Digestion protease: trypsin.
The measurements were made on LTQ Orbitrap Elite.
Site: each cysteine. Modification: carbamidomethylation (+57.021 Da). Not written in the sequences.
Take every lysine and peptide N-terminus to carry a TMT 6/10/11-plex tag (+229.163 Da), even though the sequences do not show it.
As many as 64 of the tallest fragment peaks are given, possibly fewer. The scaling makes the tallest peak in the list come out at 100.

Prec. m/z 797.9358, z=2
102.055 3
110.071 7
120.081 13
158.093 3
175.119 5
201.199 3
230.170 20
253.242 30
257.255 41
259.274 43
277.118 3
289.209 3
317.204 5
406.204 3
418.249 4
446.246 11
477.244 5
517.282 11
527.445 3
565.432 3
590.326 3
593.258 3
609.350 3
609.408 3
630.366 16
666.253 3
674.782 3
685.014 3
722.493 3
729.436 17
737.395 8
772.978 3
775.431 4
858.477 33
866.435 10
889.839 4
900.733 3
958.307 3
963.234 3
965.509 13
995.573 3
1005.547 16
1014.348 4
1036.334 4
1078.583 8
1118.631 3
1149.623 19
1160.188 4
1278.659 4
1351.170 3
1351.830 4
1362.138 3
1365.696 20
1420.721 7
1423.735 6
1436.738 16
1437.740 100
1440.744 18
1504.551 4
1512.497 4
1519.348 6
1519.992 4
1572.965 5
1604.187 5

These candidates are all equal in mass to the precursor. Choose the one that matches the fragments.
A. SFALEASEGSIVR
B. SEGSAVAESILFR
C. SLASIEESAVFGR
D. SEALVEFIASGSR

D, sequence SEALVEFIASGSR.

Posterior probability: 99%
Peaks accounted for: imm(E) (102.055), imm(F) (120.081), y1-NH3 (158.093), y1 (175.119), tag ion (230.170), a1 (289.209), b1 (317.204), y4 (406.204), a2 (418.249), b2 (446.246), y5 (477.244), b3 (517.282), y6 (590.326), b4 (630.366), b5 (729.436), y7 (737.395), b6 (858.477), y8 (866.435), y9 (965.509), b7 (1005.547), y10 (1078.583), b8 (1118.631), y11 (1149.623), y12 (1278.659)